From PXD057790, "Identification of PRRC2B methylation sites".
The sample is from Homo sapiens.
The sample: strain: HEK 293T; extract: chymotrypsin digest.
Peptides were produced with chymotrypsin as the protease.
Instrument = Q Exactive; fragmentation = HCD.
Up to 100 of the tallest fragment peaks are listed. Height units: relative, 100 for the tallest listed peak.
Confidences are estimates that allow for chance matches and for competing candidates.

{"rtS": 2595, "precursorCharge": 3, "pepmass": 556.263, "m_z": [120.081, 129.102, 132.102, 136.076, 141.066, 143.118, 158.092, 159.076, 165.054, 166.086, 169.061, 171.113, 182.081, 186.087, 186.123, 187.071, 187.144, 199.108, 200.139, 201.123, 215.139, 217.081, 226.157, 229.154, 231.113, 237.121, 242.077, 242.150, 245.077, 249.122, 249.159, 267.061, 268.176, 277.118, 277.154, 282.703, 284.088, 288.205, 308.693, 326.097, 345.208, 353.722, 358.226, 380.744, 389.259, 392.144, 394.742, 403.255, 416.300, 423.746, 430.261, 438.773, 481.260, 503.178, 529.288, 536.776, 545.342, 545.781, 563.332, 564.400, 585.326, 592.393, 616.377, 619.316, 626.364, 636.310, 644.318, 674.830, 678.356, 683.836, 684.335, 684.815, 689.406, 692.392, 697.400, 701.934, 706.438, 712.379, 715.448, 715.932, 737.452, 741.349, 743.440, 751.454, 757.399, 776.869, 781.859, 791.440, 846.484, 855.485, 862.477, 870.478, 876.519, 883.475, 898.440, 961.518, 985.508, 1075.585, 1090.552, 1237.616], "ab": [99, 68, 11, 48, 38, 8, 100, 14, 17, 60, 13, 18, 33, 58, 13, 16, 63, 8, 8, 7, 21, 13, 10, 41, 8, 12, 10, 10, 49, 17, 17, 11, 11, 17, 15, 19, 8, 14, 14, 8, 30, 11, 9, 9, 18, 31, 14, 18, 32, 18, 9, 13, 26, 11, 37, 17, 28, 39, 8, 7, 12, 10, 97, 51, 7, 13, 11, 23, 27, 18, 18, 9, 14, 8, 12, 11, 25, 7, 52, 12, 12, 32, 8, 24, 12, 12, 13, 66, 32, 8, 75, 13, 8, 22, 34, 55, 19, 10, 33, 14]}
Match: NADEFEDMVAEKRL (prob. 99%)
Modifications: none | Elemental formula: C70H111N19O26S | Monoisotopic mass: 1665.7668 Da | Source protein: Large ribosomal subunit protein uL16 (RPL10, P27635) | Taxon: Homo sapiens | Precursor neutral mass: 1665.767 Da | Order not fixed by the main ion series: none
Annotation: 132.102 [y1] | 288.205 [y2] | 416.300 [y3] | 545.342 [y4] | 616.377 [y5] | 308.693 [y5^2] | 715.448 [y6] | 358.226 [y6^2] | 846.484 [y7] | 423.746 [y7^2] | 961.518 [y8] | 481.260 [y8^2] | 1090.552 [y9] | 545.781 [y9^2] | 1237.616 [y10] | 619.316 [y10^2] | 683.836 [y11^2] | 741.349 [y12^2] | 776.869 [y13^2] | 186.087 [b2] | 200.139 [y3-NH3^2] | 536.776 [y9-H2O^2] | 674.830 [y11-H2O^2] | 169.061 [b2-NH3] | 284.088 [b3-NH3] | 158.092 [a2] | 392.144 [DEF internal] | 120.081 [imm F] | 684.335 [y11^2 M+1]
Looks chimeric with: KRPPINVAIDRGLAF, charge 3, m/z 556.33; its peaks: 166.086 [y1] | 237.121 [y2] | 563.332 [y5] | 592.393 [b5] | 678.356 [y6] | 706.438 [b6] | 791.440 [y7] | 862.477 [y8] | 1075.585 [y10]